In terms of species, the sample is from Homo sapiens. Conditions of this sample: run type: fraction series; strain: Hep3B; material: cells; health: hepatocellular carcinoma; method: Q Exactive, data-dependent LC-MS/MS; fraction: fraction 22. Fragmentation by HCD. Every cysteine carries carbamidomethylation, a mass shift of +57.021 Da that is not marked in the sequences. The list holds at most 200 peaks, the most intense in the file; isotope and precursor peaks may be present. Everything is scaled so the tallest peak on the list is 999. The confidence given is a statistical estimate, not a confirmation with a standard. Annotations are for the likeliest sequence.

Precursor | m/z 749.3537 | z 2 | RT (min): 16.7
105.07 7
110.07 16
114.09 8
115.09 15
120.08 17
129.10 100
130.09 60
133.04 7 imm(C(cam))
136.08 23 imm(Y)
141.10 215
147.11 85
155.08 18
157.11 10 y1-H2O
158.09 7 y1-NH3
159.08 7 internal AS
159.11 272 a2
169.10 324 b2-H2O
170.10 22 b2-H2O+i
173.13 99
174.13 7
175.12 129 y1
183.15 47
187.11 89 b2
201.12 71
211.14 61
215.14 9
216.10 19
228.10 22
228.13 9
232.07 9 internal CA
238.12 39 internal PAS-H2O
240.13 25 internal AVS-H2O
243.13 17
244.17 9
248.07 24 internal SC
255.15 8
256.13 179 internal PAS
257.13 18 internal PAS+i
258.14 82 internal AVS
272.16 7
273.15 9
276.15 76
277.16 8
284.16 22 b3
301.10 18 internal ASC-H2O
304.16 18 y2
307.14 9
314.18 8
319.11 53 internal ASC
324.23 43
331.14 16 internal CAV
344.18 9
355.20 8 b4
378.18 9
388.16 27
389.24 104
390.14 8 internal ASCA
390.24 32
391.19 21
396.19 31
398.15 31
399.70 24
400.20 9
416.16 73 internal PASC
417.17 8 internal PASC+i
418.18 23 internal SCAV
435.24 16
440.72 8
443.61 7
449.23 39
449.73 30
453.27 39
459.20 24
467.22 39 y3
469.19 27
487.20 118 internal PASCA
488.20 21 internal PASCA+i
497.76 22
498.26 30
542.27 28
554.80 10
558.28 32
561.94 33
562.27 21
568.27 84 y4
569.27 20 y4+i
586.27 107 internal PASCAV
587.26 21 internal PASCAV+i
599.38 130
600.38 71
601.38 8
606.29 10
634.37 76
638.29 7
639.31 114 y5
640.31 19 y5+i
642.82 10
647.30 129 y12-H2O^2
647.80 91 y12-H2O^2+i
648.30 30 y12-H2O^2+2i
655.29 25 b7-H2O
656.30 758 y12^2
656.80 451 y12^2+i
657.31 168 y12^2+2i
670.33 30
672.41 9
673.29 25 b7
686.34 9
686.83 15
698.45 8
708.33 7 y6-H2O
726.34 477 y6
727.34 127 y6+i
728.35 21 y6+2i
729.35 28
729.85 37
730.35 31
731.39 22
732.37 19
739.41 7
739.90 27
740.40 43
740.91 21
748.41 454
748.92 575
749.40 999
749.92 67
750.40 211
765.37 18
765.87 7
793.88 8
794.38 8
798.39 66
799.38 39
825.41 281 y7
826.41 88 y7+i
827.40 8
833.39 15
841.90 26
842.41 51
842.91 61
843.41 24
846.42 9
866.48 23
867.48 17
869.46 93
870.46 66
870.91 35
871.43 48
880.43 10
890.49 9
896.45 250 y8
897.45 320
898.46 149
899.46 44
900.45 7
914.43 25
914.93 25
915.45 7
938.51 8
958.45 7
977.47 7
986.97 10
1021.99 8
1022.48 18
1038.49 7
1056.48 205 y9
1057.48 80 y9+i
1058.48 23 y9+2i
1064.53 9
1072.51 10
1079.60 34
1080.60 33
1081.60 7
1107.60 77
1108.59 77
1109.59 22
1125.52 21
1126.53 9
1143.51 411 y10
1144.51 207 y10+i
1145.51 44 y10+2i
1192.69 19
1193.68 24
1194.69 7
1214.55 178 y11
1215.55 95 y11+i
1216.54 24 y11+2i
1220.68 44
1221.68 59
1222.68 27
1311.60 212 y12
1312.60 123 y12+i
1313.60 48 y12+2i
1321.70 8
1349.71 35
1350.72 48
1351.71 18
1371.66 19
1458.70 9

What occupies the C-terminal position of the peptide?
Arginine, i.e. R.

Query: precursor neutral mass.
Applying (m/z − 1.00728) × 2 yields 1496.693 Da.

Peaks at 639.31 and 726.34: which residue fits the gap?
Taking the difference yields 87.03, in agreement with serine (S), residue mass 87.03.

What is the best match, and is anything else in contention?
SVPASCAVSATYER
Assignment confidence: confident

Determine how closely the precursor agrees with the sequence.
The calculated m/z is 749.3537, so the error is -0.1 ppm.

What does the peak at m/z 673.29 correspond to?
The peak at m/z 673.29 comes from b7, that is, the first 7 residues (SVPASCA), charge 1+.

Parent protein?
La-related protein 4B (LARP4B, Q92615), residues 585 to 598.